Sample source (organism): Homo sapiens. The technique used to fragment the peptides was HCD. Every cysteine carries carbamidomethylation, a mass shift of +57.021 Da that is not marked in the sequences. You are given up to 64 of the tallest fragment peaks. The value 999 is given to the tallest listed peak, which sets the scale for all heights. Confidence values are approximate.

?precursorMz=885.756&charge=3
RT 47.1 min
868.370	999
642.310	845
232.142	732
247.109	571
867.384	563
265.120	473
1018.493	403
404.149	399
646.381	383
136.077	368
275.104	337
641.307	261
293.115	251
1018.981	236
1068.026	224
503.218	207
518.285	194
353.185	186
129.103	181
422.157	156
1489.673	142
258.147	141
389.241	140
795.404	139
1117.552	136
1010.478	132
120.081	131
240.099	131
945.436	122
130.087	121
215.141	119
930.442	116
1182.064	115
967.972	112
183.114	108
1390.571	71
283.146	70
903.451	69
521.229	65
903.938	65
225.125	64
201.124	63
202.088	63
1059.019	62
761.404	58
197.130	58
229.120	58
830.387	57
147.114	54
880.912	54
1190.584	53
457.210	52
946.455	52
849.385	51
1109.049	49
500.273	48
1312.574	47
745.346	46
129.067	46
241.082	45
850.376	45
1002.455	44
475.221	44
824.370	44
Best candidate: EYEVVTESEKRDENWDKEIEK
Probability: 99%
Mods: none
Cleavages seen: 13 of 20
Measured neutral mass: 2654.246 Da
Residues the ladder does not order: E1-Y2, S8-E9, K10-D12, E13-W15, I19-E20
Fragment annotation: 147.114 (y1), 389.241 (y3), 518.285 (y4), 646.381 (y5), 761.404 (y6), 1190.584 (y9), 795.404 (y12++), 903.451 (y14++), 967.972 (y15++), 1018.493 (y16++), 1068.026 (y17++), 1117.552 (y18++), 1182.064 (y19++), 293.115 (b2), 422.157 (b3), 521.229 (b4), 850.376 (b7), 129.103 (y1-H2O), 130.087 (y1-NH3), 258.147 (y2-H2O), 500.273 (y4-H2O), 1059.019 (y17-H2O++), 1109.049 (y18-NH3++), 275.104 (b2-H2O), 404.149 (b3-H2O), 503.218 (b4-H2O), 265.120 (a2), 183.114 (int VT-H2O), 201.124 (int VT), 229.120 (int EV), 136.077 (immonium Y)